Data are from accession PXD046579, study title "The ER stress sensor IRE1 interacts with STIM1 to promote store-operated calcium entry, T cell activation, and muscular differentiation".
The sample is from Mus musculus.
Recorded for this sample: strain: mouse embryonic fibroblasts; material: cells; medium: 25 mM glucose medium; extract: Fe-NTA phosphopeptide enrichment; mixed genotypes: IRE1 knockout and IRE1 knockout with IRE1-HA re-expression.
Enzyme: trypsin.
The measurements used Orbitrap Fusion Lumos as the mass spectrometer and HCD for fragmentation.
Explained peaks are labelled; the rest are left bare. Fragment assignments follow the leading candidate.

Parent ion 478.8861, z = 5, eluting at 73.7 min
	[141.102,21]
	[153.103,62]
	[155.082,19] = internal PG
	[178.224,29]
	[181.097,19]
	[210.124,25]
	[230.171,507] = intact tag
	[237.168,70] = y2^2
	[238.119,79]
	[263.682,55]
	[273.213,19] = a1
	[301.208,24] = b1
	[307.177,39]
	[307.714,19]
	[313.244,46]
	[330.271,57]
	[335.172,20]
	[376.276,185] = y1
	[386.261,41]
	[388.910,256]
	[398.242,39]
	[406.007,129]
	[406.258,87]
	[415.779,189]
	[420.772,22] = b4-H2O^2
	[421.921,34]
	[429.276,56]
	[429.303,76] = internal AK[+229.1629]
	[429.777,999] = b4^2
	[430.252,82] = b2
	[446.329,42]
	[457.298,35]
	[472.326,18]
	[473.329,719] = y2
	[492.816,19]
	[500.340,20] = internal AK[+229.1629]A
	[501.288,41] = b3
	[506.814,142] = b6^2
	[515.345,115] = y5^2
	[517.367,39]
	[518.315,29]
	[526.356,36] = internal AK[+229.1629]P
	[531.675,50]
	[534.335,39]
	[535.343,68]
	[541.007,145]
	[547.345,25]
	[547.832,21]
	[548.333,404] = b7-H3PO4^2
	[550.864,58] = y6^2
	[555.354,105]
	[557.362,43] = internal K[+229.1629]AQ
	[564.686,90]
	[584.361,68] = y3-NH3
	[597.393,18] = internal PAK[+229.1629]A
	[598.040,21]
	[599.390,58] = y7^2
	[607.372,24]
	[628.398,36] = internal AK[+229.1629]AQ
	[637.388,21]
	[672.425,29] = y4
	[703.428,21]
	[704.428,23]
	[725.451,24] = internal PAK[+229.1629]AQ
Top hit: [+229.1629]-AEAK[+229.1629]PGT[+79.9663]PAK[+229.1629]AQPK[+229.1629]
Probability: 0.99
Theoretical neutral mass: 2389.3906 Da; Explained intensity: 64%; Cleavages seen: 11 of 13; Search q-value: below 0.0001; Protein: Nucleolar and coiled-body phosphoprotein 1 (Nolc1, E9Q5C9); Residues: 206-219; Residues the ladder does not order: P5-G6, A11-Q12